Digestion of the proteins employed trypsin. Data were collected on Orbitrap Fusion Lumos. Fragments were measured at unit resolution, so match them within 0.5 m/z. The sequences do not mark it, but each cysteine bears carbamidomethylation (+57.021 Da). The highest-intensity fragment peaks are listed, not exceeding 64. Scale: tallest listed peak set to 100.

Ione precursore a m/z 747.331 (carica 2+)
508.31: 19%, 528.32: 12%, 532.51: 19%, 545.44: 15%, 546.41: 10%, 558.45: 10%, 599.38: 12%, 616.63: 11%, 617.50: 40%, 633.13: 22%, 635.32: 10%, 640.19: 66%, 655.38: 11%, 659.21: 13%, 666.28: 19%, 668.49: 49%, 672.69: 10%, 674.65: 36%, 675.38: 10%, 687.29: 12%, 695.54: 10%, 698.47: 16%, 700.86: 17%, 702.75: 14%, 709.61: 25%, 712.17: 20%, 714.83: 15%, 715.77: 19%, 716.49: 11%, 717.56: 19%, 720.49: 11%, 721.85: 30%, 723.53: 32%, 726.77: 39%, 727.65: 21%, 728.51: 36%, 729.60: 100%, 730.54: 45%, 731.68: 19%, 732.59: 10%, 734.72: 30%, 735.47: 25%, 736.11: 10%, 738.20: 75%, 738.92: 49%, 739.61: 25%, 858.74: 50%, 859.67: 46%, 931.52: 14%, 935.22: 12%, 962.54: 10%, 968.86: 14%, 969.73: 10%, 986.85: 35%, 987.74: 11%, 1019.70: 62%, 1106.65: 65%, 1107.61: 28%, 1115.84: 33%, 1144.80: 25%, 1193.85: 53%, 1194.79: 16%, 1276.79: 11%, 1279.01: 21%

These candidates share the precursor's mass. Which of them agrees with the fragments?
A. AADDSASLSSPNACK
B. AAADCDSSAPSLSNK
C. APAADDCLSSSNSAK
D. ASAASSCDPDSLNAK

It is D, ASAASSCDPDSLNAK. Matched fragment ions of the b and y series: 2 for A, 2 for B, 3 for C and 11 for D.

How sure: 0.99
What each peak is:
  738.20 prec-H2O 2+
  1106.65 y10
  1019.70 y9
  1193.85 y11
  668.49 y13 2+
  617.50 b7-H2O
  1107.61 y10 isotope
  633.13 y12 2+
  712.17 y14 2+
  532.51 y5
  1194.79 y11 isotope
  1276.79 b13
  962.54 b10
  635.32 b7